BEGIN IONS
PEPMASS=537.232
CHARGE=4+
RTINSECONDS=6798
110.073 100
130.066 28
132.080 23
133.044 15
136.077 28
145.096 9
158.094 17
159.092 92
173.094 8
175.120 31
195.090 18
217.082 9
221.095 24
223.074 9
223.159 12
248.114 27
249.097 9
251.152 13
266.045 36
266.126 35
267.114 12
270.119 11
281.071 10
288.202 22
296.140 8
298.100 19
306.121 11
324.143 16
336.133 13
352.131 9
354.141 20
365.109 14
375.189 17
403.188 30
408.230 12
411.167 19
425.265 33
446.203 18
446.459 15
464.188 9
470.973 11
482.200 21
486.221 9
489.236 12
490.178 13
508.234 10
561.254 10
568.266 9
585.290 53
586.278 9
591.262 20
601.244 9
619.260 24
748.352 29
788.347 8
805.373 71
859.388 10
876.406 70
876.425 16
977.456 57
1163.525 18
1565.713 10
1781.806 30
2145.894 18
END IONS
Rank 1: NC(triox)VSEHGAHWTAGYC(cam)HLR
Confidence: 0.90
Molecular formula: C89H128N30O29S2; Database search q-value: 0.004; Measured neutral mass: 2144.899 Da; Stretches of unproven order: N1-C2, S4-E5, H6-H9
Assignments:
imm(H) 110.073
imm(W) 159.092
y6 805.373
y7 876.406
y8 977.456
y4 585.290
b2 266.045
int. HGA 266.126
y3 425.265
y1 175.120
y15 1781.806
y6(2+) 403.188
y5 748.352
imm(Y) 136.077
y2 288.202
int. SEH 354.141
precursor 2145.894
y9 1163.525
y15(4+) 446.203
y1-NH3 158.094
int. HW 324.143
imm(C(cam)) 133.044
b3 365.109
int. HL 251.152
y3-NH3 408.230
y8(2+) 489.236
y7-NH3 859.388
y13 1565.713
y4-NH3 568.266
int. SE 217.082
y6-NH3 788.347

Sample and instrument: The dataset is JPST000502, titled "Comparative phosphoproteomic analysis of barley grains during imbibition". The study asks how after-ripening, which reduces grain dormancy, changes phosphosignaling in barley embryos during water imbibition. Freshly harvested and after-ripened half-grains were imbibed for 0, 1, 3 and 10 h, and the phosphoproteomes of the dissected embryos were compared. Recorded for this sample: organism: Hordeum vulgare; strain: Golden Promise; material: embryo; extract: phosphopeptide enrichment (HAMMOC, titania). Cleaved with trypsin. Acquisition was done on TripleTOF 5600.